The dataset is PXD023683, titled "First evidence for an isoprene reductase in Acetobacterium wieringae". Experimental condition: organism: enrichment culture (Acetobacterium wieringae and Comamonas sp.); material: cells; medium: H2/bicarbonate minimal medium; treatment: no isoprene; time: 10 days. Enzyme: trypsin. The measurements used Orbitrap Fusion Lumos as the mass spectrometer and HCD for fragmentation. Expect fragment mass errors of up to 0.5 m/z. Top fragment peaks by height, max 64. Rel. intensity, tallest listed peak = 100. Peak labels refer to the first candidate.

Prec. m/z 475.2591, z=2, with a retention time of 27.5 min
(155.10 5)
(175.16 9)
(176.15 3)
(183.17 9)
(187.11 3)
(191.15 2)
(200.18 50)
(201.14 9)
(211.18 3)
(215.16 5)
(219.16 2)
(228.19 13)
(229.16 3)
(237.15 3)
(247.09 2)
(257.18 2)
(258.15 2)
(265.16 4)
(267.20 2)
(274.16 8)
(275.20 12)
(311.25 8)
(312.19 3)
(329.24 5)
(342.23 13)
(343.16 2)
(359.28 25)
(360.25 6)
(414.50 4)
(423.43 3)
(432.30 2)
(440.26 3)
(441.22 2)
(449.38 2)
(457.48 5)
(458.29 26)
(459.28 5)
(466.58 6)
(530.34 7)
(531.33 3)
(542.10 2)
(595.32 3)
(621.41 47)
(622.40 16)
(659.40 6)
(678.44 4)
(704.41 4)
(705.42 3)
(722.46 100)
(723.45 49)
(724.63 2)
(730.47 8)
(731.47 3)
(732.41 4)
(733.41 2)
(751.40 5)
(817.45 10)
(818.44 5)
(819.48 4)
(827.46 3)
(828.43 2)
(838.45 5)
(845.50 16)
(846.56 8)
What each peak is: y1 175.16, y3 359.28, y4 458.29, y5 621.41, y6 722.46, b2 228.19, b3 329.24, y3-NH3 342.23, y4-H2O 440.26, y6-H2O 704.41, y7-H2O 817.45, b2-NH3 211.18, b3-H2O 311.25, a2 200.18, y3 iso1 360.25, y4 iso1 459.28, y5 iso1 622.40, y6 iso1 723.45
Possible sequences: {"NLTYVPSR": "99%"}
Theoretical neutral mass: 948.5029 Da; Intensity explained: 66%; Cleavages seen: 5 of 7; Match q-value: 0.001; Measured neutral mass: 948.504 Da; Order not shown by the fragments: N1-L2, P6-S7